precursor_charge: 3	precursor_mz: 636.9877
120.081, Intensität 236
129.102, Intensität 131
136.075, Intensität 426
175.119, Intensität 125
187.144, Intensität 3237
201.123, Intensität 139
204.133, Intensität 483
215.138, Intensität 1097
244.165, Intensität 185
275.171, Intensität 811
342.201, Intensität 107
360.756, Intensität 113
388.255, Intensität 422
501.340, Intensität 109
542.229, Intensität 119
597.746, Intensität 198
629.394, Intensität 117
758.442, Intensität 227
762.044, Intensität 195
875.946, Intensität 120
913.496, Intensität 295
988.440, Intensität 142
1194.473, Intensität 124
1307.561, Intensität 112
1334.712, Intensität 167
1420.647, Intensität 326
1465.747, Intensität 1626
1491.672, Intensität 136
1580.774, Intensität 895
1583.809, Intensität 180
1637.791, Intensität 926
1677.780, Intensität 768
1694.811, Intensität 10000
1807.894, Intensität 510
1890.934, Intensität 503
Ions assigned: none
First choice: none found
Neutral mass: 1907.941 Da

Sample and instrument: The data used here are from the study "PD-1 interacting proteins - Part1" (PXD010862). Derived from Mus musculus. Proteolytic enzyme: trypsin. Data were collected on Orbitrap Fusion Lumos. Fragments with a clear isotope pattern were recalculated as singly charged ions.